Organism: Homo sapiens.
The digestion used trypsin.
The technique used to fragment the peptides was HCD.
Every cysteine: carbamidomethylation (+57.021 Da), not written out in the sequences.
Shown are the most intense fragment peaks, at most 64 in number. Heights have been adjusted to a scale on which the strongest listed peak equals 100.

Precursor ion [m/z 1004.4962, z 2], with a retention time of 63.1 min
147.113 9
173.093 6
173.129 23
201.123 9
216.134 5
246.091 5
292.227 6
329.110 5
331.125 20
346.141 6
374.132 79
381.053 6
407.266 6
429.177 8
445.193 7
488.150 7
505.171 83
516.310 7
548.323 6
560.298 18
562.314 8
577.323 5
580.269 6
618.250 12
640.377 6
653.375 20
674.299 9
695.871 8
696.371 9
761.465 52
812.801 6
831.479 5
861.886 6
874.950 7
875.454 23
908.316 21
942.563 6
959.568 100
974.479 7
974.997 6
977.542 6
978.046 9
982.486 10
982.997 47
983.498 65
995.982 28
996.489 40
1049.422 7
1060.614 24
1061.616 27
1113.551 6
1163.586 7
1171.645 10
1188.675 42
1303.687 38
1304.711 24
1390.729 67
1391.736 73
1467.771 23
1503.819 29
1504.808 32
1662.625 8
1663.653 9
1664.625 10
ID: (carb)-TDNMLSDQTPTPTRFLK [99%]
Precursor mass error: +2.3 ppm
Species: Homo sapiens
Observed mass: 2006.978 Da
Order not fixed by the main ion series: T1-D2, S6-D7, P10-T11, P12-R14, F15-L16
Annotation: y1 (147.113), int(LS-CO) (173.129), int(LS) (201.123), int(NM) (246.091), int(SDQ) (331.125), b3 (374.132), y3 (407.266), b4-NH3 (488.150), b4 (505.171), b5 (618.250), y12^2 (695.871), y12^2 isotope (696.371), y6 (761.465), y15^2 (874.950), y8 (959.568), parent-NH3^2 (995.982), parent-NH3^2 isotope (996.489), b9 (1049.422), y9 (1060.614), y9 isotope (1061.616), y10-NH3 (1171.645), y10 (1188.675), y12 (1390.729), y12 isotope (1391.736), y13 (1503.819)